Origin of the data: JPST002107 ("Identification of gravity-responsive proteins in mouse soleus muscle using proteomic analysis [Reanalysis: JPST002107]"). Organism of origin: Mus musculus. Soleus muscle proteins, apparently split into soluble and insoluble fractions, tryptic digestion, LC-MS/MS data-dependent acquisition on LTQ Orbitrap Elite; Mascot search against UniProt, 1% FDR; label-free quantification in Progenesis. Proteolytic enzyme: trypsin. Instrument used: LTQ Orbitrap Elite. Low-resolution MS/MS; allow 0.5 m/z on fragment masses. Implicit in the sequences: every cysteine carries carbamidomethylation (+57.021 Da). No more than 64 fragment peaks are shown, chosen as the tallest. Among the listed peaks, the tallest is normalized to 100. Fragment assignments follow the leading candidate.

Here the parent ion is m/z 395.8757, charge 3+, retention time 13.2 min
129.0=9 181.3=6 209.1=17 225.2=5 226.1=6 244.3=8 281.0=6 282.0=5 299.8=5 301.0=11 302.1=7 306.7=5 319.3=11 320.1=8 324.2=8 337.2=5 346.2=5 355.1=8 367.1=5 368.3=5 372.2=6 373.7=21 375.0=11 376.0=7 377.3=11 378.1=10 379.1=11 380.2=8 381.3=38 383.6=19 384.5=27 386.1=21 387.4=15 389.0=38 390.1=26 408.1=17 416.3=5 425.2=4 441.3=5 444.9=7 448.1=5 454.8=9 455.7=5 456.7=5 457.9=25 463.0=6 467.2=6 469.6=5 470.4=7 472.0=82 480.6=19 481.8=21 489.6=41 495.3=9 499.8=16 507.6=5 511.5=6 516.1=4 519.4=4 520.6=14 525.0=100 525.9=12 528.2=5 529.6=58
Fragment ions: 244.3: y2 +PK, 372.2: y3 +Q, 489.6: y8^2, 525.0: y9^2 +A, 209.1: b2 +HA, 337.2: b3 +Q, 495.3: b5 +AS, 472.0: b8^2 +YRQ, 520.6: b9^2 +P, 408.1: b4 or b7^2
Matches: {"HAQASYRQPK": 0.99}
PTMs: none | Molecular formula: C51H80N18O15 | Bonds covered: 7 of 9 | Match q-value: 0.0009 | Source protein: Titin (Ttn, A2ASS6) | Position in protein: 33971-33980 | Neutral mass: 1184.605 Da | Stretches of unproven order: A4-S5, Y6-R7